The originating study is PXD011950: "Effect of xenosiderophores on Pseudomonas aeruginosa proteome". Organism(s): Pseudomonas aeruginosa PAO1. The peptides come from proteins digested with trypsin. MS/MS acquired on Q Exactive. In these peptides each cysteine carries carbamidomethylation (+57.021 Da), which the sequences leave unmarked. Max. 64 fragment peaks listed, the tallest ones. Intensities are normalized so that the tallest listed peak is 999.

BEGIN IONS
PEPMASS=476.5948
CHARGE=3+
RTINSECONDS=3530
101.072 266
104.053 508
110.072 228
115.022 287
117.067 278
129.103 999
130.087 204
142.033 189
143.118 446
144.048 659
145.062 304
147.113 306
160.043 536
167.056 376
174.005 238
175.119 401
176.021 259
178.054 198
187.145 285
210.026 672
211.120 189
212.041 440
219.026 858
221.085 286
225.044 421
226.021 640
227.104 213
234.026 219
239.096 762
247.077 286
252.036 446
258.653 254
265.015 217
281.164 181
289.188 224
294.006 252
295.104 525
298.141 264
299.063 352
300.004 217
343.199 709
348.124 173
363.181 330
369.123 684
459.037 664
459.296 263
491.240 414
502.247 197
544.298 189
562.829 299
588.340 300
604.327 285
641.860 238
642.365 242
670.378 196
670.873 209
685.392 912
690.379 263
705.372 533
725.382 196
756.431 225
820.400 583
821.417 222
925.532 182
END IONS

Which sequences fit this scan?
GLKNMQAPEAVAAK
ID confidence: confident

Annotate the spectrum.
| m/z | ion |
|---|---|
| 147.113 | y1 |
| 289.188 | y3 |
| 459.296 | y5 |
| 588.340 | y6 |
| 685.392 | y7 |
| 343.199 | y7^2 |
| 756.431 | y8 |
| 544.298 | b5 |
| 129.103 | y1-H2O |
| 130.087 | y1-NH3 |
| 725.382 | b7-H2O |
| 143.118 | a2 |
| 101.072 | imm. Q |
| 104.053 | imm. M |

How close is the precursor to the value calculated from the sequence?
The calculated m/z equals 476.5940; accordingly, the error equals +1.6 ppm.

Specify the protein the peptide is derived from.
Small ribosomal subunit protein uS5 (rpsE, Q9HWF2), residues 144 to 157.

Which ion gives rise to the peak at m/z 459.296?
m/z 459.296 is labelled y5, which refers to the last 5 residues (AVAAK), charge 1+.

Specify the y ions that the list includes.
y1, y3, y5, y6, y7 and y8.